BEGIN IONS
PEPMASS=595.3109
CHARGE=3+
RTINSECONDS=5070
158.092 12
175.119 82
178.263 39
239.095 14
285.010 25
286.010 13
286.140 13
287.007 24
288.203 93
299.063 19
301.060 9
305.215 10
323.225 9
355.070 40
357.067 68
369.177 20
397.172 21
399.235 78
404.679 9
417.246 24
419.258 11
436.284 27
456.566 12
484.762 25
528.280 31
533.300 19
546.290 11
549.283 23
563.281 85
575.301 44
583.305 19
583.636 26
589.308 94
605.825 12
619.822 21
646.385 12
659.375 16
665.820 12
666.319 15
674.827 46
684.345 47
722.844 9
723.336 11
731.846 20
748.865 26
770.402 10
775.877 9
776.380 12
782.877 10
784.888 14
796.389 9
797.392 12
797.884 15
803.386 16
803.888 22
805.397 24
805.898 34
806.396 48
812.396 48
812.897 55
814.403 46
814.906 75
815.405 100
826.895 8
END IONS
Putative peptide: [TMTpro]-NNLLQAELEELR and a calcium ion in place of two protons (+37.947 Da), position not fixed by the fragments (prob. 0.90)
Neutral mass: 1782.911 Da
Labelled peaks:
589.308,precursor-H2O³⁺
288.203,y2
175.119,y1
399.235,y3-H2O
674.827,y11-NH3²⁺
528.280,y4-H2O
417.246,y3
533.300,b2
659.375,y5
646.385,b3
158.092,y1-NH3
546.290,y4
419.258,b1
305.215,tag ion
404.679,y6-H2O²⁺

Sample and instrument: The sample material stems from Mus musculus. Experimental condition: material: heart. Enzyme: trypsin. Peptides were fragmented with HCD and the spectra were recorded on Orbitrap Fusion Lumos.